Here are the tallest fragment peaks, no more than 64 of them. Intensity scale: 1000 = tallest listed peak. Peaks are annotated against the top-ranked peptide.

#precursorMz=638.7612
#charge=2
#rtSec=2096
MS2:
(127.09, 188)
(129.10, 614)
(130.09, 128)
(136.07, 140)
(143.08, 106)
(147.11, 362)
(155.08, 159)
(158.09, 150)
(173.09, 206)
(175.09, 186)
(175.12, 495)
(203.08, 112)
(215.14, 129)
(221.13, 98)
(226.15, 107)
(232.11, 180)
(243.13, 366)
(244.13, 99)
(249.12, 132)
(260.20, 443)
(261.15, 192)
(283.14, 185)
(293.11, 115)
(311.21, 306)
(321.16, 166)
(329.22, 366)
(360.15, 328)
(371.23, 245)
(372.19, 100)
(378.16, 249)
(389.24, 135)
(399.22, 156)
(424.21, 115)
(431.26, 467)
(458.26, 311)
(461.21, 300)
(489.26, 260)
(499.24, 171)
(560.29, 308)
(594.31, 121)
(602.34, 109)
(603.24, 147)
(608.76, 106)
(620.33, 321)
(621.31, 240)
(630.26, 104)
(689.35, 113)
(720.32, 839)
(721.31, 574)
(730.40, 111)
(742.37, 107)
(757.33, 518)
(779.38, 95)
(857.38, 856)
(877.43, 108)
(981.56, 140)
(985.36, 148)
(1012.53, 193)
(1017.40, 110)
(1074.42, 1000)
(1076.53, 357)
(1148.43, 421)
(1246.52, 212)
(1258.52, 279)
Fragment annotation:
175.12: y1 +R
489.26: y3 +QW
560.29: y4 +A
720.32: y5 +C[Carbamidomethyl]
857.38: y6 +H
1017.40: y7 +C[Carbamidomethyl]
1074.42: y8 +G
603.24: y9 2+ +M
203.08: b2 +AM
158.09: y1-NH3
175.09: a2
Peptide candidates:
  AMGC[Carbamidomethyl]HC[Carbamidomethyl]AQWR - almost certain
PTMs: carbamidomethylation on C4 and carbamidomethylation on C6
Elemental formula: C51H77N19O14S3
Monoisotopic mass: 1275.5060 Da
Mass error: +1.5 ppm
Explained intensity: 28%
Source protein: Uncharacterized protein (g.13429, A0A1B6G5U6)
Position in protein: 128-137
Neutral mass: 1275.508 Da

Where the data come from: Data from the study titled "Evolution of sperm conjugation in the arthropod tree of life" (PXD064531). Digestion of the proteins employed trypsin. Data were collected on Orbitrap Fusion Lumos.